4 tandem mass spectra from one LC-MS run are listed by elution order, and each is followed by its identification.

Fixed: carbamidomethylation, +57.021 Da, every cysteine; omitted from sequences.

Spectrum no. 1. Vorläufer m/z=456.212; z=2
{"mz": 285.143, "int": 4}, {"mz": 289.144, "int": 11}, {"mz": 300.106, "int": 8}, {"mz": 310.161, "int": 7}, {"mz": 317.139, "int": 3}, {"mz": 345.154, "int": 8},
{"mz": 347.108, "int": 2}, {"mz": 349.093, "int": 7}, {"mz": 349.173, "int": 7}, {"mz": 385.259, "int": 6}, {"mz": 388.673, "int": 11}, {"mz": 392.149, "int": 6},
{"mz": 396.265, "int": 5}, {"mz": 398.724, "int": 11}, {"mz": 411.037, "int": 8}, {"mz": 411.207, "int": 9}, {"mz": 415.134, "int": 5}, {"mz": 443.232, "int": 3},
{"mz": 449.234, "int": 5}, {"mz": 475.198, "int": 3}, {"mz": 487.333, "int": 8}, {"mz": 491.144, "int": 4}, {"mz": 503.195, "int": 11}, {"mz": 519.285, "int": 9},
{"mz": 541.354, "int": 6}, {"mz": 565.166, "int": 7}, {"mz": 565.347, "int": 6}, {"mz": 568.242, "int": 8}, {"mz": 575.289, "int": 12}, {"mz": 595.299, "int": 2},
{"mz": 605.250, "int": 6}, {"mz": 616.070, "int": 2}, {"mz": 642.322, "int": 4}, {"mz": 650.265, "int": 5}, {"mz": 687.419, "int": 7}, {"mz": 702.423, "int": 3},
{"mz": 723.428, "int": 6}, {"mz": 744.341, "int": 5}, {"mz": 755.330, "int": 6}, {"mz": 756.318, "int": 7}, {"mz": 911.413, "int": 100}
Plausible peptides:
#1 RCEGFSR (0.85)
Molecular formula: C36H58N14O12S; Bonds covered: 3 of 6
Explained peaks:
{"mz": 285.143, "int": 4} ?, {"mz": 289.144, "int": 11} a2, {"mz": 300.106, "int": 8} ?, {"mz": 310.161, "int": 7} ?, {"mz": 317.139, "int": 3} b2, {"mz": 345.154, "int": 8} ?,
{"mz": 347.108, "int": 2} ?, {"mz": 349.093, "int": 7} ?, {"mz": 349.173, "int": 7} ?, {"mz": 385.259, "int": 6} ?, {"mz": 388.673, "int": 11} ?, {"mz": 392.149, "int": 6} ?,
{"mz": 396.265, "int": 5} ?, {"mz": 398.724, "int": 11} ?, {"mz": 411.037, "int": 8} ?, {"mz": 411.207, "int": 9} ?, {"mz": 415.134, "int": 5} ?, {"mz": 443.232, "int": 3} ?,
{"mz": 449.234, "int": 5} ?, {"mz": 475.198, "int": 3} ?, {"mz": 487.333, "int": 8} ?, {"mz": 491.144, "int": 4} ?, {"mz": 503.195, "int": 11} b4, {"mz": 519.285, "int": 9} ?,
{"mz": 541.354, "int": 6} ?, {"mz": 565.166, "int": 7} ?, {"mz": 565.347, "int": 6} ?, {"mz": 568.242, "int": 8} ?, {"mz": 575.289, "int": 12} ?, {"mz": 595.299, "int": 2} ?,
{"mz": 605.250, "int": 6} ?, {"mz": 616.070, "int": 2} ?, {"mz": 642.322, "int": 4} ?, {"mz": 650.265, "int": 5} b5, {"mz": 687.419, "int": 7} ?, {"mz": 702.423, "int": 3} ?,
{"mz": 723.428, "int": 6} ?, {"mz": 744.341, "int": 5} ?, {"mz": 755.330, "int": 6} ?, {"mz": 756.318, "int": 7} ?, {"mz": 911.413, "int": 100} prec

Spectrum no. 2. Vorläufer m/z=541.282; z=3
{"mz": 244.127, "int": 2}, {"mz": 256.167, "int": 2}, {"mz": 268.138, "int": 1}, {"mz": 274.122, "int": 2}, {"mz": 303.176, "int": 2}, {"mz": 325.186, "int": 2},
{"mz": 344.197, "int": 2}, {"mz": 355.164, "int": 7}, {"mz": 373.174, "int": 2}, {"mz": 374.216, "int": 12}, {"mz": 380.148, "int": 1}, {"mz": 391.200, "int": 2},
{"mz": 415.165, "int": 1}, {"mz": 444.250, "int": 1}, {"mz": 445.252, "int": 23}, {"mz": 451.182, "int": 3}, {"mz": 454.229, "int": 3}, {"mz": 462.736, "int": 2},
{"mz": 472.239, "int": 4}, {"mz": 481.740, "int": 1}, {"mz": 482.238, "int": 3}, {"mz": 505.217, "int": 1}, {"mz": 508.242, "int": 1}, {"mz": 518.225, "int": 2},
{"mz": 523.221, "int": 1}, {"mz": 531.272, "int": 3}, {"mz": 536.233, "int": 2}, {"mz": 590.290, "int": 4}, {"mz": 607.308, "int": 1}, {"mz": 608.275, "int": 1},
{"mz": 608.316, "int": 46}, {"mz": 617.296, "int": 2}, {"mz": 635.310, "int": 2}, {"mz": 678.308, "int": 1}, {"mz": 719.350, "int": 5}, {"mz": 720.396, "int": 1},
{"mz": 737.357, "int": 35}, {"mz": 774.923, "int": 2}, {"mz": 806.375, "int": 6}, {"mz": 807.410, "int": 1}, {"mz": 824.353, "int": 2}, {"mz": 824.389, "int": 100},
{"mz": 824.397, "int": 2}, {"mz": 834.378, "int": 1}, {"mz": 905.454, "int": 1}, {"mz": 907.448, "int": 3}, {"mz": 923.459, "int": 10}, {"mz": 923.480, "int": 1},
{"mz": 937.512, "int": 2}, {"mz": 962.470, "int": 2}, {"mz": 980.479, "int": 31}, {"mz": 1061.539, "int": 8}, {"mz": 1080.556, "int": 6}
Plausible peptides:
#1 ERITKAADEYAAQR (0.90)
Molecular formula: C68H112N22O24; Bonds covered: 5 of 13
Explained peaks:
{"mz": 244.127, "int": 2} ?, {"mz": 256.167, "int": 2} ?, {"mz": 268.138, "int": 1} b2-H2O, {"mz": 274.122, "int": 2} ?, {"mz": 303.176, "int": 2} y2, {"mz": 325.186, "int": 2} ?,
{"mz": 344.197, "int": 2} ?, {"mz": 355.164, "int": 7} ?, {"mz": 373.174, "int": 2} ?, {"mz": 374.216, "int": 12} y3, {"mz": 380.148, "int": 1} ?, {"mz": 391.200, "int": 2} ?,
{"mz": 415.165, "int": 1} ?, {"mz": 444.250, "int": 1} ?, {"mz": 445.252, "int": 23} y4, {"mz": 451.182, "int": 3} ?, {"mz": 454.229, "int": 3} ?, {"mz": 462.736, "int": 2} ?,
{"mz": 472.239, "int": 4} ?, {"mz": 481.740, "int": 1} ?, {"mz": 482.238, "int": 3} ?, {"mz": 505.217, "int": 1} ?, {"mz": 508.242, "int": 1} ?, {"mz": 518.225, "int": 2} ?,
{"mz": 523.221, "int": 1} ?, {"mz": 531.272, "int": 3} ?, {"mz": 536.233, "int": 2} ?, {"mz": 590.290, "int": 4} ?, {"mz": 607.308, "int": 1} ?, {"mz": 608.275, "int": 1} ?,
{"mz": 608.316, "int": 46} y5, {"mz": 617.296, "int": 2} ?, {"mz": 635.310, "int": 2} ?, {"mz": 678.308, "int": 1} ?, {"mz": 719.350, "int": 5} y6-H2O, {"mz": 720.396, "int": 1} ?,
{"mz": 737.357, "int": 35} y6, {"mz": 774.923, "int": 2} ?, {"mz": 806.375, "int": 6} ?, {"mz": 807.410, "int": 1} ?, {"mz": 824.353, "int": 2} ?, {"mz": 824.389, "int": 100} ?,
{"mz": 824.397, "int": 2} ?, {"mz": 834.378, "int": 1} y7-H2O, {"mz": 905.454, "int": 1} ?, {"mz": 907.448, "int": 3} ?, {"mz": 923.459, "int": 10} ?, {"mz": 923.480, "int": 1} ?,
{"mz": 937.512, "int": 2} ?, {"mz": 962.470, "int": 2} ?, {"mz": 980.479, "int": 31} ?, {"mz": 1061.539, "int": 8} ?, {"mz": 1080.556, "int": 6} ?

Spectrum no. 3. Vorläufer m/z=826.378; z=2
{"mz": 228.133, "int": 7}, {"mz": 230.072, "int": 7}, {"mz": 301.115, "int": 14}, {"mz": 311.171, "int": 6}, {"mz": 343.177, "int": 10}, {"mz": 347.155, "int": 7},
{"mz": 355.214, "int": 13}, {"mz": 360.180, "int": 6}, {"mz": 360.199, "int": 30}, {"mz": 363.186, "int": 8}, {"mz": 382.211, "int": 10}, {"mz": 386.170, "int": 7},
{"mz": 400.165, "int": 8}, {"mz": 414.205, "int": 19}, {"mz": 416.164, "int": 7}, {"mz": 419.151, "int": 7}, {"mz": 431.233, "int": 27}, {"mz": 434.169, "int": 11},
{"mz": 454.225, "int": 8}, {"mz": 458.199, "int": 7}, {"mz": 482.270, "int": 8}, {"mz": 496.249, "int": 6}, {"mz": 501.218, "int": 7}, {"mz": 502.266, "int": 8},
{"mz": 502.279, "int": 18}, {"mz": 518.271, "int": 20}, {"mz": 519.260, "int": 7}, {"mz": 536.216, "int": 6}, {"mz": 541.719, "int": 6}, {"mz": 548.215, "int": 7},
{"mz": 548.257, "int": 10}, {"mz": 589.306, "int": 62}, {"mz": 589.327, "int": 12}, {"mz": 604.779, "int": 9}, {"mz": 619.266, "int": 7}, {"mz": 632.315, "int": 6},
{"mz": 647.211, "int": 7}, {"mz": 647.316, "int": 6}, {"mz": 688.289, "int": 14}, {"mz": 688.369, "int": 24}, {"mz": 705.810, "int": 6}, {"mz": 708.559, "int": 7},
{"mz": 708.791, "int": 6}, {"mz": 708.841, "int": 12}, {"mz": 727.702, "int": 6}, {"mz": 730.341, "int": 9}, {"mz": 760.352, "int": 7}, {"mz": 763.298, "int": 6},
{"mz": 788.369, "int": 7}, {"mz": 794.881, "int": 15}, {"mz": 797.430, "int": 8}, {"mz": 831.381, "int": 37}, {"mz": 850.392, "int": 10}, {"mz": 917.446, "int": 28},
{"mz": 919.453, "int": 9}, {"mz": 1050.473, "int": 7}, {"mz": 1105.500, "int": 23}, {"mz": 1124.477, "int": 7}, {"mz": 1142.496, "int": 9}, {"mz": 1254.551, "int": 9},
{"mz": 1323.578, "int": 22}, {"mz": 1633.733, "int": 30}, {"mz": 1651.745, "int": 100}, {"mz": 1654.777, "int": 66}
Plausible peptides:
#1 GALSAM(+15.99)GMDNVSAAGAGR (0.95)
Molecular formula: C64H110N22O25S2; Bonds covered: 9 of 17
Explained peaks:
{"mz": 228.133, "int": 7} ?, {"mz": 230.072, "int": 7} ?, {"mz": 301.115, "int": 14} ?, {"mz": 311.171, "int": 6} b4-H2O, {"mz": 343.177, "int": 10} y4-NH3, {"mz": 347.155, "int": 7} ?,
{"mz": 355.214, "int": 13} ?, {"mz": 360.180, "int": 6} ?, {"mz": 360.199, "int": 30} y4, {"mz": 363.186, "int": 8} ?, {"mz": 382.211, "int": 10} b5-H2O, {"mz": 386.170, "int": 7} ?,
{"mz": 400.165, "int": 8} ?, {"mz": 414.205, "int": 19} y5-NH3, {"mz": 416.164, "int": 7} ?, {"mz": 419.151, "int": 7} ?, {"mz": 431.233, "int": 27} y5, {"mz": 434.169, "int": 11} ?,
{"mz": 454.225, "int": 8} ?, {"mz": 458.199, "int": 7} ?, {"mz": 482.270, "int": 8} ?, {"mz": 496.249, "int": 6} ?, {"mz": 501.218, "int": 7} ?, {"mz": 502.266, "int": 8} ?,
{"mz": 502.279, "int": 18} y6, {"mz": 518.271, "int": 20} ?, {"mz": 519.260, "int": 7} ?, {"mz": 536.216, "int": 6} ?, {"mz": 541.719, "int": 6} ?, {"mz": 548.215, "int": 7} ?,
{"mz": 548.257, "int": 10} ?, {"mz": 589.306, "int": 62} y7, {"mz": 589.327, "int": 12} ?, {"mz": 604.779, "int": 9} ?, {"mz": 619.266, "int": 7} ?, {"mz": 632.315, "int": 6} ?,
{"mz": 647.211, "int": 7} ?, {"mz": 647.316, "int": 6} ?, {"mz": 688.289, "int": 14} ?, {"mz": 688.369, "int": 24} y8, {"mz": 705.810, "int": 6} y15²⁺, {"mz": 708.559, "int": 7} ?,
{"mz": 708.791, "int": 6} ?, {"mz": 708.841, "int": 12} ?, {"mz": 727.702, "int": 6} ?, {"mz": 730.341, "int": 9} ?, {"mz": 760.352, "int": 7} ?, {"mz": 763.298, "int": 6} ?,
{"mz": 788.369, "int": 7} ?, {"mz": 794.881, "int": 15} ?, {"mz": 797.430, "int": 8} ?, {"mz": 831.381, "int": 37} ?, {"mz": 850.392, "int": 10} ?, {"mz": 917.446, "int": 28} y10,
{"mz": 919.453, "int": 9} ?, {"mz": 1050.473, "int": 7} ?, {"mz": 1105.500, "int": 23} y12, {"mz": 1124.477, "int": 7} ?, {"mz": 1142.496, "int": 9} ?, {"mz": 1254.551, "int": 9} ?,
{"mz": 1323.578, "int": 22} y14, {"mz": 1633.733, "int": 30} ?, {"mz": 1651.745, "int": 100} prec, {"mz": 1654.777, "int": 66} ?

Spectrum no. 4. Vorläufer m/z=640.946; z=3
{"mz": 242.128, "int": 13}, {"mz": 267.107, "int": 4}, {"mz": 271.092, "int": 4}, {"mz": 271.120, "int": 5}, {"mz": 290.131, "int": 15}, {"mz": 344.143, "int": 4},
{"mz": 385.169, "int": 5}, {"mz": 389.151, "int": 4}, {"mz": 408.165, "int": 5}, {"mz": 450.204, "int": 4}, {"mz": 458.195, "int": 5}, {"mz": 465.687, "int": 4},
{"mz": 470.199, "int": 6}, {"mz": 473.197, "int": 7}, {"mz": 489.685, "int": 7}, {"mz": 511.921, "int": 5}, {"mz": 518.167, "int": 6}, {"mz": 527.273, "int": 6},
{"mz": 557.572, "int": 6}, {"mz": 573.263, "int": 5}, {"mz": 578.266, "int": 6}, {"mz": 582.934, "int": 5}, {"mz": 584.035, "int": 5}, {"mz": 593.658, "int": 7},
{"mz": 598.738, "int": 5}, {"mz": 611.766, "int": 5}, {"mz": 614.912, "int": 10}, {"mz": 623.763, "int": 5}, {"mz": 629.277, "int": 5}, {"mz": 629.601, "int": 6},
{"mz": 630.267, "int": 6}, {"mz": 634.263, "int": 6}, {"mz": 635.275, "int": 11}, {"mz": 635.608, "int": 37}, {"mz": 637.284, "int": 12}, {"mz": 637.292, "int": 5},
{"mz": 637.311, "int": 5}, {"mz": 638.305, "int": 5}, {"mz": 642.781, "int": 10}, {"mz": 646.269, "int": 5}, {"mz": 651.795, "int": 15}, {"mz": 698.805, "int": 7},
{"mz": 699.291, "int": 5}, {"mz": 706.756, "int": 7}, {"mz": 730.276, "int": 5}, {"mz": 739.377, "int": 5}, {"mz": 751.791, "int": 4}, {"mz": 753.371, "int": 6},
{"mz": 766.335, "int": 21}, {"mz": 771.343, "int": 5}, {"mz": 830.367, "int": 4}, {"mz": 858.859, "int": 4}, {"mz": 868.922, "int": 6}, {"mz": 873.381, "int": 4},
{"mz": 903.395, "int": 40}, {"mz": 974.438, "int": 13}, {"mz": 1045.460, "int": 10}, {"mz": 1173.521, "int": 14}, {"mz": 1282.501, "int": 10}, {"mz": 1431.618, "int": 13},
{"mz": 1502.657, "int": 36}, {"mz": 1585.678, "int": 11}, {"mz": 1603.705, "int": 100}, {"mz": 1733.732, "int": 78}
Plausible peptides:
#1 WMTAEEQAAHEAEFDR (0.99)
Molecular formula: C82H117N23O29S; Bonds covered: 10 of 15
Explained peaks:
{"mz": 242.128, "int": 13} ?, {"mz": 267.107, "int": 4} ?, {"mz": 271.092, "int": 4} ?, {"mz": 271.120, "int": 5} ?, {"mz": 290.131, "int": 15} a2, {"mz": 344.143, "int": 4} ?,
{"mz": 385.169, "int": 5} ?, {"mz": 389.151, "int": 4} ?, {"mz": 408.165, "int": 5} ?, {"mz": 450.204, "int": 4} ?, {"mz": 458.195, "int": 5} ?, {"mz": 465.687, "int": 4} ?,
{"mz": 470.199, "int": 6} ?, {"mz": 473.197, "int": 7} ?, {"mz": 489.685, "int": 7} ?, {"mz": 511.921, "int": 5} ?, {"mz": 518.167, "int": 6} ?, {"mz": 527.273, "int": 6} ?,
{"mz": 557.572, "int": 6} ?, {"mz": 573.263, "int": 5} ?, {"mz": 578.266, "int": 6} y10-H2O²⁺, {"mz": 582.934, "int": 5} ?, {"mz": 584.035, "int": 5} ?, {"mz": 593.658, "int": 7} ?,
{"mz": 598.738, "int": 5} ?, {"mz": 611.766, "int": 5} ?, {"mz": 614.912, "int": 10} ?, {"mz": 623.763, "int": 5} ?, {"mz": 629.277, "int": 5} ?, {"mz": 629.601, "int": 6} ?,
{"mz": 630.267, "int": 6} ?, {"mz": 634.263, "int": 6} b11-NH3²⁺, {"mz": 635.275, "int": 11} prec-NH3³⁺, {"mz": 635.608, "int": 37} ?, {"mz": 637.284, "int": 12} ?, {"mz": 637.292, "int": 5} y5,
{"mz": 637.311, "int": 5} ?, {"mz": 638.305, "int": 5} ?, {"mz": 642.781, "int": 10} b11²⁺, {"mz": 646.269, "int": 5} ?, {"mz": 651.795, "int": 15} y11²⁺, {"mz": 698.805, "int": 7} ?,
{"mz": 699.291, "int": 5} ?, {"mz": 706.756, "int": 7} ?, {"mz": 730.276, "int": 5} b6-H2O, {"mz": 739.377, "int": 5} ?, {"mz": 751.791, "int": 4} ?, {"mz": 753.371, "int": 6} ?,
{"mz": 766.335, "int": 21} y6, {"mz": 771.343, "int": 5} ?, {"mz": 830.367, "int": 4} ?, {"mz": 858.859, "int": 4} y15-H2O²⁺, {"mz": 868.922, "int": 6} ?, {"mz": 873.381, "int": 4} ?,
{"mz": 903.395, "int": 40} y7, {"mz": 974.438, "int": 13} y8, {"mz": 1045.460, "int": 10} y9, {"mz": 1173.521, "int": 14} y10, {"mz": 1282.501, "int": 10} ?, {"mz": 1431.618, "int": 13} y12,
{"mz": 1502.657, "int": 36} y13, {"mz": 1585.678, "int": 11} y14-H2O, {"mz": 1603.705, "int": 100} y14, {"mz": 1733.732, "int": 78} ?

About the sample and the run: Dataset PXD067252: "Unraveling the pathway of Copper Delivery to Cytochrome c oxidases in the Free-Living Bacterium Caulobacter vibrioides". Source organism: Caulobacter vibrioides NA1000. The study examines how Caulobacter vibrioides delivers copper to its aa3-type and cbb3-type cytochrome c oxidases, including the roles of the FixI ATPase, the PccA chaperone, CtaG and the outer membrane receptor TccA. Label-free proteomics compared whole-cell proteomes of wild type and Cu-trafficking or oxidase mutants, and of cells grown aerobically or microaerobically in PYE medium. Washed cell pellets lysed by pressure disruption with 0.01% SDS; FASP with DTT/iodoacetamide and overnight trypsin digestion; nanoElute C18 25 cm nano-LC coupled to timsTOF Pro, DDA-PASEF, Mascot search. The proteins underwent trypsin digestion. MS instrument: timsTOF Pro.